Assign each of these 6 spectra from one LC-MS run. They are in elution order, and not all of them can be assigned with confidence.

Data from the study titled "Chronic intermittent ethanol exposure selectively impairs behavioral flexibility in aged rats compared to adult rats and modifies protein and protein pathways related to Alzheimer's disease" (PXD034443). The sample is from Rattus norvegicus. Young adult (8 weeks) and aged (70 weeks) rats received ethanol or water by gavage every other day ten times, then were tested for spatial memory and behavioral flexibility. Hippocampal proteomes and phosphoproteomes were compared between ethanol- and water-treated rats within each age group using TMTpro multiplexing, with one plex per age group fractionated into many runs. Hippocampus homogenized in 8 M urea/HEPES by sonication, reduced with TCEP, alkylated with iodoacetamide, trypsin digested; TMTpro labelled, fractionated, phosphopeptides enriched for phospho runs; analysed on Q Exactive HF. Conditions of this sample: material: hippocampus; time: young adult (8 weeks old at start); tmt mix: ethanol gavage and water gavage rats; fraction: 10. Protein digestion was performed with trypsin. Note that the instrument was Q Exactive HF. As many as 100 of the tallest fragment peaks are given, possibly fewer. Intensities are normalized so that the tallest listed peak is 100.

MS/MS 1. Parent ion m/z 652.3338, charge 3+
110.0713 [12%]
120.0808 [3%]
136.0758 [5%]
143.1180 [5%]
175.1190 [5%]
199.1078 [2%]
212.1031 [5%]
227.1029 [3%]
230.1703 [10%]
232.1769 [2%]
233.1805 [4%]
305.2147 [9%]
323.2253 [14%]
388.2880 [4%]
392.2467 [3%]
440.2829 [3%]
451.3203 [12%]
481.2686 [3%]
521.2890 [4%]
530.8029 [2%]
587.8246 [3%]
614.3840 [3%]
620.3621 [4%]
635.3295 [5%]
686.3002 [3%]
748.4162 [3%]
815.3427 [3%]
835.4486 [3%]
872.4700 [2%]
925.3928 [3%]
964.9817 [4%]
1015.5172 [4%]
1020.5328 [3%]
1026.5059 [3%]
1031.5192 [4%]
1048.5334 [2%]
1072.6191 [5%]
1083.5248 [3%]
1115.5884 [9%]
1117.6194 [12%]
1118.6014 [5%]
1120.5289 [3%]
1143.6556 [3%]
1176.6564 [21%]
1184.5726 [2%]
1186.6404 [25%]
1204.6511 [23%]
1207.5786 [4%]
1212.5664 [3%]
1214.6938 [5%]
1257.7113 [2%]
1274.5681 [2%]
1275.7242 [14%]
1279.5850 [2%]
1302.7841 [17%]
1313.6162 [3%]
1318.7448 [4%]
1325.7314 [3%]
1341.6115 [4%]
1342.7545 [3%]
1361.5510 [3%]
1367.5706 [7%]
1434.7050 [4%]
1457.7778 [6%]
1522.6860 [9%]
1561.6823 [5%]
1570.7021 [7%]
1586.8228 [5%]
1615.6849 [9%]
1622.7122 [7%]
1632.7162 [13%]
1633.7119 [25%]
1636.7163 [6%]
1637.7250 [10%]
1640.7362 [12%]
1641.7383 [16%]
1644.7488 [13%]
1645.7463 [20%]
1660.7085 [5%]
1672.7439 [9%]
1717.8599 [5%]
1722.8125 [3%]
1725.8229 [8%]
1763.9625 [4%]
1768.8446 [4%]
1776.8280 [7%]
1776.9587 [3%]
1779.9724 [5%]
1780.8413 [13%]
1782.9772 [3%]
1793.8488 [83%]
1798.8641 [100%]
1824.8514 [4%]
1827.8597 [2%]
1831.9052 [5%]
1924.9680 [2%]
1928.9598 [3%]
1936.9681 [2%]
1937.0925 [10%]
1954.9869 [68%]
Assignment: (tmtpro)-SENISPEEEYK(tmtpro) with a sodium ion in place of a proton (+21.982 Da); the site is not settled
Reliability: low
Interpreted peaks: immonium Y = 136.0758, cleaved tag = 305.2147, b1 = 392.2467, y1 = 451.3203, b2 = 521.2890, y2 = 614.3840, b3 = 635.3295, b4 = 748.4162, b5 = 835.4486, y4 = 872.4700, b7 = 1083.5248, a8 = 1184.5726, y7 = 1207.5786, b8 = 1212.5664, a9 = 1313.6162, b9 = 1341.6115, y9 = 1434.7050, precursor = 1954.9869

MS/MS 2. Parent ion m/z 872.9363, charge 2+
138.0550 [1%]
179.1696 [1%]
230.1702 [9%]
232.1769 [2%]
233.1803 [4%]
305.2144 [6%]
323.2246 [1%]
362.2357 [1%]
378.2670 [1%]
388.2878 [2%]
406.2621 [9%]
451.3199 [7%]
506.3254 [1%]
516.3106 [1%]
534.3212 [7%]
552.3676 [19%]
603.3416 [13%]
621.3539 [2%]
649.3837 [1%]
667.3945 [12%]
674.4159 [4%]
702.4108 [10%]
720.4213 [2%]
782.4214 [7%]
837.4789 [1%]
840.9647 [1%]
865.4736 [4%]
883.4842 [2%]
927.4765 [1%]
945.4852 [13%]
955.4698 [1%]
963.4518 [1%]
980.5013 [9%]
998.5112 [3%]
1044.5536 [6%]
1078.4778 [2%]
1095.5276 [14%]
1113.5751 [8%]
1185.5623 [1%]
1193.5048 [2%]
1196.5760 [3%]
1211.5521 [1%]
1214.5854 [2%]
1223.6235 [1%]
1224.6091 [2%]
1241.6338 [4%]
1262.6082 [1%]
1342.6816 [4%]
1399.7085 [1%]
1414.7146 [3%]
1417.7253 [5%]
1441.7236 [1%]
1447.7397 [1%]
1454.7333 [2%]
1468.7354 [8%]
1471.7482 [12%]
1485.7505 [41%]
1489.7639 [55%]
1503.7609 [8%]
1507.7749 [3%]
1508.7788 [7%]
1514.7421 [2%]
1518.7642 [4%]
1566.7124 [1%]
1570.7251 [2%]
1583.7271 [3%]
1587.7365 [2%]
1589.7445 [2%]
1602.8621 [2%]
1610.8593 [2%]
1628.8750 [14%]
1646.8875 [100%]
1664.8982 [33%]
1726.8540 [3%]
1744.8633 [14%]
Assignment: (tmtpro)-TQS(ph)VYDDTK(tmtpro)
Reliability: high
Modifications: a TMTpro tag on the N-terminus, phosphorylation on S3 and a TMTpro tag on K9; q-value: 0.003; Residues whose order the peaks leave open: none
Interpreted peaks: cleaved tag = 305.2144, a1 = 378.2670, b1 = 406.2621, y1 = 451.3199, a2 = 506.3254, b2-H2O = 516.3106, b2 = 534.3212, y2 = 552.3676, b3-H3PO4 = 603.3416, y3-H2O = 649.3837, y3 = 667.3945, b4-H3PO4 = 702.4108, y4 = 782.4214, b5-H3PO4 = 865.4736, y5-H2O = 927.4765, y5 = 945.4852, b5 = 963.4518, b6-H3PO4 = 980.5013, y6 = 1044.5536, b6 = 1078.4778, b7-H3PO4 = 1095.5276, y7-H3PO4 = 1113.5751, b7 = 1193.5048, b8-H3PO4 = 1196.5760, y7 = 1211.5521, y8-H3PO4 = 1241.6338, precursor = 1744.8633

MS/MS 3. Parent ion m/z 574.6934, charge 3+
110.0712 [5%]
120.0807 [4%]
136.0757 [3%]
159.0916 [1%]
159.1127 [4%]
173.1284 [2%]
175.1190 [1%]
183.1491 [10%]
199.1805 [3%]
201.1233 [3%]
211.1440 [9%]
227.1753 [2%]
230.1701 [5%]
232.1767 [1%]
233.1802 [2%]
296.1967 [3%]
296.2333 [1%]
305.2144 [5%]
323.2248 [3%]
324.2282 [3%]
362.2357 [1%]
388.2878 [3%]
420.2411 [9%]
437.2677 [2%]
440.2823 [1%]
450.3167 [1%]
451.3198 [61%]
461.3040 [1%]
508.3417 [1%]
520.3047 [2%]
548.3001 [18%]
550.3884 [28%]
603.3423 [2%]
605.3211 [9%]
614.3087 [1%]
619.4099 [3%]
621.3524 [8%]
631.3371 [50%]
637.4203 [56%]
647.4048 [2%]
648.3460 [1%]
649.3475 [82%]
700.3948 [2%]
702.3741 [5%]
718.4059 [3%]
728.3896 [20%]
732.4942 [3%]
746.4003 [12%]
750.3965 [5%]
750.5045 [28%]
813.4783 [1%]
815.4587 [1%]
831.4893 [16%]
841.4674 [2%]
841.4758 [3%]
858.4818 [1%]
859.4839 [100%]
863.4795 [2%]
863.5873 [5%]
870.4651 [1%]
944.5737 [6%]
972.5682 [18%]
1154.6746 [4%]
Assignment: (tmtpro)-DQTPLILSVK(tmtpro)
Reliability: high
Modifications: a TMTpro tag on the N-terminus and a TMTpro tag on K10; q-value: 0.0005; Residues whose order the peaks leave open: none
Interpreted peaks: int LS-CO = 173.1284, int PL-CO = 183.1491, int LI-CO = 199.1805, int LS = 201.1233, int PL = 211.1440, int LI = 227.1753, cleaved tag = 305.2144, int PLI = 324.2282, b1 = 420.2411, y1 = 451.3198, a2 = 520.3047, b2 = 548.3001, y2 = 550.3884, y3-H2O = 619.4099, a3 = 621.3524, b3-H2O = 631.3371, y3 = 637.4203, b3 = 649.3475, a4 = 718.4059, b4-H2O = 728.3896, y4-H2O = 732.4942, b4 = 746.4003, y4 = 750.5045, a5 = 831.4893, b5-H2O = 841.4758, b5 = 859.4839, y5 = 863.5873, a6 = 944.5737, b6 = 972.5682, b8-H2O = 1154.6746

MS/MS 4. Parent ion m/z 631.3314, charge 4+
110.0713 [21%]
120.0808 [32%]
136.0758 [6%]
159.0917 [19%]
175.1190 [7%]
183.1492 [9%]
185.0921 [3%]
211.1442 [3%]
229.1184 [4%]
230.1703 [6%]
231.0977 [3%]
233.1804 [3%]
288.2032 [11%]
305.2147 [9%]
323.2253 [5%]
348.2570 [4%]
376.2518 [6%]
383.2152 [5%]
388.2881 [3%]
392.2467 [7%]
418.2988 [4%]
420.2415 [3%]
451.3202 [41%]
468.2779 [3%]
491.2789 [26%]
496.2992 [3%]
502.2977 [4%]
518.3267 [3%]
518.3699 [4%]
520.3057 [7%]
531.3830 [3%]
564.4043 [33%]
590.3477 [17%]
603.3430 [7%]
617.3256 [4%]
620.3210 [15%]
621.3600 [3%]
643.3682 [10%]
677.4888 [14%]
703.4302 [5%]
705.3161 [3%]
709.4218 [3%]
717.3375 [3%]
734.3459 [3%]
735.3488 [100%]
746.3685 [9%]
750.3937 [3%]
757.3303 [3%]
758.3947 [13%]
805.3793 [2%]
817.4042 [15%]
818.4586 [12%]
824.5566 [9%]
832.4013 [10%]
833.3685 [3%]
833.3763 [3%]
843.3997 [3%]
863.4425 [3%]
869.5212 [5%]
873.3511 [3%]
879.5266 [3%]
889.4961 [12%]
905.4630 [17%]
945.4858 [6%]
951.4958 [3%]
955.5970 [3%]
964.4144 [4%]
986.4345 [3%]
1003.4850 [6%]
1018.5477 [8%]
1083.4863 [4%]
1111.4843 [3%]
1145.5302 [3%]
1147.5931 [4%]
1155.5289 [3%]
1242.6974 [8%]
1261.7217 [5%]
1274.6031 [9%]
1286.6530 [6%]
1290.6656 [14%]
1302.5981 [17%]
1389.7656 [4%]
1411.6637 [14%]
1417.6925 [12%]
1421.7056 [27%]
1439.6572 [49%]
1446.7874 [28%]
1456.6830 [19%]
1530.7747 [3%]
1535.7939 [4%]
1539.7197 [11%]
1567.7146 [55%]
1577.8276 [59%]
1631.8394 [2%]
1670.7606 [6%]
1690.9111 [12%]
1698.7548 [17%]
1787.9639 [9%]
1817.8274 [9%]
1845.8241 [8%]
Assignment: no reliable match

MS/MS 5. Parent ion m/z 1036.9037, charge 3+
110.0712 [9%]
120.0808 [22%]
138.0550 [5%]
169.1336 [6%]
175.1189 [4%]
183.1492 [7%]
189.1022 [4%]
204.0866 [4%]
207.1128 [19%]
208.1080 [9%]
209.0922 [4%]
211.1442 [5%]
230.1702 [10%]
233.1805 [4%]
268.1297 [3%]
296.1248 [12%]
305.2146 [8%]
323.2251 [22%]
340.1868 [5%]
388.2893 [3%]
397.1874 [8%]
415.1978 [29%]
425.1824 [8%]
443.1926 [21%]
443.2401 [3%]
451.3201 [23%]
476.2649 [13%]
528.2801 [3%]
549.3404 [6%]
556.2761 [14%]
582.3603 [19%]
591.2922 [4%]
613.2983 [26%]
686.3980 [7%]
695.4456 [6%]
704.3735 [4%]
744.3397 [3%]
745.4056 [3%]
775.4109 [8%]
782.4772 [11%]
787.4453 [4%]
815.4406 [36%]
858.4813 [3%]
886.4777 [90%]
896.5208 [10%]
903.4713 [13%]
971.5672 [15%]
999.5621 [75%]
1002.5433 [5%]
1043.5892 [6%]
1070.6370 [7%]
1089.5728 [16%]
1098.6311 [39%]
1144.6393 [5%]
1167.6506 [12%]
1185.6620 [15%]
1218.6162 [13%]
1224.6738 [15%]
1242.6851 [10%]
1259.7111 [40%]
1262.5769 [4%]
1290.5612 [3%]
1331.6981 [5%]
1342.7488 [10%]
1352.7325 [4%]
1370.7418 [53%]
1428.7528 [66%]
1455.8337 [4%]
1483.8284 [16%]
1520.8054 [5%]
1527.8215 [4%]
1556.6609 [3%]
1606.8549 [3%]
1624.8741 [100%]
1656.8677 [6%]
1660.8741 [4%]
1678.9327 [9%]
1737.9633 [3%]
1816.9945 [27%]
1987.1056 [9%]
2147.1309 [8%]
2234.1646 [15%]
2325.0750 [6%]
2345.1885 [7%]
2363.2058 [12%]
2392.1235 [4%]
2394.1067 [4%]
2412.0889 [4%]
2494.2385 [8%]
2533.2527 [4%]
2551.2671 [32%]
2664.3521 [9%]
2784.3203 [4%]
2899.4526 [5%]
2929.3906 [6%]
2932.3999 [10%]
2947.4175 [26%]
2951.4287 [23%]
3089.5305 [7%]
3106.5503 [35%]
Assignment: (tmtpro)-MLHEALVSGQIPVPLESVQALDVAMR via the M+1 peak
Reliability: high
Modifications: a TMTpro tag on the N-terminus; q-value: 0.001; Residues whose order the peaks leave open: M1-L2, A24-M25
Interpreted peaks: immonium H = 110.0712, y1 = 175.1189, int IP-CO = 183.1492, y3++ = 189.1022, int IP = 211.1442, cleaved tag = 305.2146, int PLE = 340.1868, y4 = 476.2649, b2 = 549.3404, y5 = 591.2922, b3 = 686.3980, y6 = 704.3735, y7 = 775.4109, a4 = 787.4453, b4 = 815.4406, a5 = 858.4813, b5 = 886.4777, y8 = 903.4713, a6 = 971.5672, b6 = 999.5621, y9 = 1002.5433, a7 = 1070.6370, y10 = 1089.5728, b7 = 1098.6311, b8-H2O = 1167.6506, b8 = 1185.6620, y11 = 1218.6162, b9-H2O = 1224.6738, b9 = 1242.6851, y12 = 1331.6981, a10 = 1342.7488, b10-H2O = 1352.7325, b10 = 1370.7418, y13 = 1428.7528, a11 = 1455.8337, b11 = 1483.8284, y14 = 1527.8215, y15-H2O = 1606.8549, y15 = 1624.8741, y16 = 1737.9633

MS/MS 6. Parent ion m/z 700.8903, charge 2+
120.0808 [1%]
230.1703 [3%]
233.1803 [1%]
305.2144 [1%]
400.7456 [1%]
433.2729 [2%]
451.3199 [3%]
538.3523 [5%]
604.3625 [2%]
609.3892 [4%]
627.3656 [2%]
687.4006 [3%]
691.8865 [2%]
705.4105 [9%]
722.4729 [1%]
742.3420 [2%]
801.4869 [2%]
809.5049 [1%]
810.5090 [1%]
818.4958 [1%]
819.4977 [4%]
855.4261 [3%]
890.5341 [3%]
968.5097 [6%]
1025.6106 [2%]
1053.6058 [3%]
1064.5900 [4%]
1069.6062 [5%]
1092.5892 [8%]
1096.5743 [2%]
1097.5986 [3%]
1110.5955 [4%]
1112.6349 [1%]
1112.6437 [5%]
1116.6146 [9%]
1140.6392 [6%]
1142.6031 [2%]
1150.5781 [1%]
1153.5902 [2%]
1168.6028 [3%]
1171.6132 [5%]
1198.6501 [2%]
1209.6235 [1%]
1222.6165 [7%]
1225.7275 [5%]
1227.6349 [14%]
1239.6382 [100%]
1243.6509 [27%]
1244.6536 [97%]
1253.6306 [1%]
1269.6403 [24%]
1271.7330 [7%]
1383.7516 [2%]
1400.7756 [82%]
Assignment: none found